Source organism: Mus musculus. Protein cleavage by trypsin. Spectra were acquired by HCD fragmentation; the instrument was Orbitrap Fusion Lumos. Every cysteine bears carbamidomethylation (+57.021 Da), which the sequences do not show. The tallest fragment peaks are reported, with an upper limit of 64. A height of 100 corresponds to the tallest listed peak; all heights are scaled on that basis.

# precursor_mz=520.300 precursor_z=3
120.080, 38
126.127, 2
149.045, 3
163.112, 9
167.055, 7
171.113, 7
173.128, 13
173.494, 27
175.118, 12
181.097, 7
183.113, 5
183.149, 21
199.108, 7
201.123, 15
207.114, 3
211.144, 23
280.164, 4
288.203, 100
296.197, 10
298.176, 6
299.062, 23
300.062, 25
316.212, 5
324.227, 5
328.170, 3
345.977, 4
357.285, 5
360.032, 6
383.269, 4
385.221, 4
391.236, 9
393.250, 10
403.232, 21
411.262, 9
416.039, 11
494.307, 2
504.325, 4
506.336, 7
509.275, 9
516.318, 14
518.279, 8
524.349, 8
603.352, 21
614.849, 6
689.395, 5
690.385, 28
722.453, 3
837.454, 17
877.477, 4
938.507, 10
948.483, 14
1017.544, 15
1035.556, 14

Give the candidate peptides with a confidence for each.
ISLPLPTFSSLN[Deamidated]LR
Estimated confidence: 99%

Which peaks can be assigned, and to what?
imm. F at 120.080; internal-PT-CO at 171.113; a2 at 173.128; y1 at 175.118; internal-PT-H2O at 181.097; b2-H2O at 183.113; internal-LP-CO at 183.149; internal-PT at 199.108; b2 at 201.123; internal-LP at 211.144; y2 at 288.203; b3-H2O at 296.197; internal-SLP at 298.176; a4 at 383.269; y3-H2O at 385.221; b4-H2O at 393.250; y3 at 403.232; b4 at 411.262; b5-H2O at 506.336; y9-H2O++ at 509.275; y4 at 516.318; y9++ at 518.279; b5 at 524.349; y5 at 603.352; y11-NH3++ at 614.849; y6 at 690.385; b7 at 722.453; y7 at 837.454; y8 at 938.507; y9-H2O at 1017.544; y9 at 1035.556

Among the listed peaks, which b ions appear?
b2, b4, b5 and b7.